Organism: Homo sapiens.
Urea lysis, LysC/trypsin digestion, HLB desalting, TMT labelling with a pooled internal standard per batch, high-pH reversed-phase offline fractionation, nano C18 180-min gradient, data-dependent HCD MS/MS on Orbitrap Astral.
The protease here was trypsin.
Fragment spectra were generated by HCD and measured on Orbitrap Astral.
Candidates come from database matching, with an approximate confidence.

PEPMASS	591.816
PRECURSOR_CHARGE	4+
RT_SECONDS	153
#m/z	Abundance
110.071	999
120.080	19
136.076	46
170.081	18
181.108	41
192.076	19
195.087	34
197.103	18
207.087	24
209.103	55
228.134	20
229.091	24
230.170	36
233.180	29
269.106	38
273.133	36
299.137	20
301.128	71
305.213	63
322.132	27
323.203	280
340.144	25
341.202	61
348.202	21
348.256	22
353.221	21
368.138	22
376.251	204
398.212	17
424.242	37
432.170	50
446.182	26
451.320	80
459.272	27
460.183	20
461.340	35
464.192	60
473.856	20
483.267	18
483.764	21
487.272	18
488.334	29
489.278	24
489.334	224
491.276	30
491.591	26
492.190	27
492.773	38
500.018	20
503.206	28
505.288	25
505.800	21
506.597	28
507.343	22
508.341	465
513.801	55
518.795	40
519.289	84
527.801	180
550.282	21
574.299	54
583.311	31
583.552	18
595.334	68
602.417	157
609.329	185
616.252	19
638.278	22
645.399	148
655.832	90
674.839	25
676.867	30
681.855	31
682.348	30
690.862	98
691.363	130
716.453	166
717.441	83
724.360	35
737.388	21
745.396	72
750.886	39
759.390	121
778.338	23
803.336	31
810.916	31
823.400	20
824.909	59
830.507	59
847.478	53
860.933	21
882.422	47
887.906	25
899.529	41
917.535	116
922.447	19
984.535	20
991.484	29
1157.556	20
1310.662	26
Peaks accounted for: 110.071 -> imm. H, 136.076 -> imm. Y, 181.108 -> int. AH-CO, 195.087 -> int. HG, 209.103 -> int. AH, 228.134 -> int. LN, 229.091 -> int. NN, 269.106 -> int. HM, 273.133 -> int. HY-CO, 301.128 -> int. HY, 305.213 -> whole tag, 323.203 -> y3++, 340.144 -> int. HMA, 348.256 -> a1, 376.251 -> b1, 424.242 -> y5++, 432.170 -> int. YHM, 451.320 -> y1, 461.340 -> a2, 464.192 -> int. HYY, 489.334 -> b2, 492.773 -> y6++, 503.206 -> int. YHMA, 506.597 -> b10+++, 508.341 -> y2, 518.795 -> b7-H2O++, 519.289 -> b7-NH3++, 527.801 -> b7++, 550.282 -> b11+++, 574.299 -> y7++, 602.417 -> b3, 609.329 -> b8++, 645.399 -> y3, 655.832 -> y8++, 681.855 -> b9-H2O++, 682.348 -> b9-NH3++, 690.862 -> b9++, 691.363 -> b9++ 13C, 716.453 -> b4, 724.360 -> y9++, 750.886 -> b10-NH3++, 759.390 -> b10++, 824.909 -> b11++, 830.507 -> b5, 847.478 -> y5, 899.529 -> b6-H2O, 917.535 -> b6, 984.535 -> y6, 1310.662 -> y8
Possible identities:
1. (+304.21)-ALLNNSHYYHMAHGK(+304.21): 0.99
Chemical formula: C94[13C]14H164N26[15N]4O27S | Theoretical neutral mass: 2363.2454 Da | Backbone bonds with an ion: 14 of 14 | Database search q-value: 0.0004 | Protein: Dihydrolipoyl dehydrogenase, mitochondrial (DLD, P09622) | Residues: 90-104 | Precursor neutral mass: 2363.235 Da